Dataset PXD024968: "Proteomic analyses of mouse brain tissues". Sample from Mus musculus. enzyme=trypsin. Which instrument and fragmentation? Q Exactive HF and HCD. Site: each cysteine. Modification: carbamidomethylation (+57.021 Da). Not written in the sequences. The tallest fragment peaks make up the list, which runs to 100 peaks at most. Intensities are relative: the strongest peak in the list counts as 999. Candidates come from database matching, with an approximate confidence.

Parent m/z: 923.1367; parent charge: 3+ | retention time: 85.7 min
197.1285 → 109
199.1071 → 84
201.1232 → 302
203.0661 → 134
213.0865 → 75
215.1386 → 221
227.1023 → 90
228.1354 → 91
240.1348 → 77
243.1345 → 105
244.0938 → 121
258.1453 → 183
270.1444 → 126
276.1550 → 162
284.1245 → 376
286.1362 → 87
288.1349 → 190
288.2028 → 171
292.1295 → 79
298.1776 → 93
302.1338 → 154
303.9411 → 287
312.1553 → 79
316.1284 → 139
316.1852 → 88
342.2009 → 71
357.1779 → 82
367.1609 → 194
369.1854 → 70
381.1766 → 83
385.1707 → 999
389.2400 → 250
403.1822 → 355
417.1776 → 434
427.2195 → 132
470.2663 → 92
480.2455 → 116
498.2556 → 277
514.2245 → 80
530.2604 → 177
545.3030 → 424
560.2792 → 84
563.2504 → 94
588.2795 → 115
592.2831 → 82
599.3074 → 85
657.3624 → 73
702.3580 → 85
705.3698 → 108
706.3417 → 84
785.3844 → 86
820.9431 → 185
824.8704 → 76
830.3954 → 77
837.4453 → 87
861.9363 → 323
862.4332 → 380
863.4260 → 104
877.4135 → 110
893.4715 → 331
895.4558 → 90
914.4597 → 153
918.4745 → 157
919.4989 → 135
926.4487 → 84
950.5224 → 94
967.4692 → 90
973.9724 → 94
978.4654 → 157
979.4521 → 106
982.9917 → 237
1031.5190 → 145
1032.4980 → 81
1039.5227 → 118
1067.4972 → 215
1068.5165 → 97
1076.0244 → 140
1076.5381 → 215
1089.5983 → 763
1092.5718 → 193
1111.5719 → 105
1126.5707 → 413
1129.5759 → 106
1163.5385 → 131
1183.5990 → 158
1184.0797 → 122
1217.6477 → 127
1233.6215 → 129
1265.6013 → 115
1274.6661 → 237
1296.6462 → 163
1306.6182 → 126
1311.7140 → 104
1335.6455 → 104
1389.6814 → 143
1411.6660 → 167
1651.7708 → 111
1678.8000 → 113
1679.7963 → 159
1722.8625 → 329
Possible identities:
1. DSVTITWEIPTIDGGAPVNNYIIEK, carrying a sodium ion in place of a proton (+21.982 Da) at an undetermined site [90%]
Observed mass: 2766.388 Da
Annotated peaks: 385.17 [b4-H2O], 1089.60 [y9], 417.18 [TWE internal], 545.30 [y9++], 1126.57 [y20++], 862.43 [y16++ M+1], 284.12 [b3-H2O], 403.18 [b4], 893.47 [y7], 1722.86 [y16], 861.94 [y16++], 201.12 [VT internal], 498.26 [b5-H2O], 389.24 [y3], 1274.67 [y12], 982.99 [y18++], 215.14 [TI internal], 288.13 [TW internal], 258.15 [y2-H2O], 530.26 [ITWE internal], 1411.67 [y13], 276.16 [y2], 1679.80 [b16 M+1], 918.47 [y17++], 302.13 [b3], 1076.02 [y19++], 316.13 [WE internal], 203.07 [b2], 1233.62 [y22++], 1217.65 [y11], 588.28 [PVNNY internal], 1678.80 [b16], 197.13 [PV internal], 243.13 [EI internal], 298.18 [TIT-H2O internal], 316.19 [TIT internal], 785.38 [b7-H2O], 599.31 [b6-H2O], 199.11 [PT internal], 706.34 [y13++]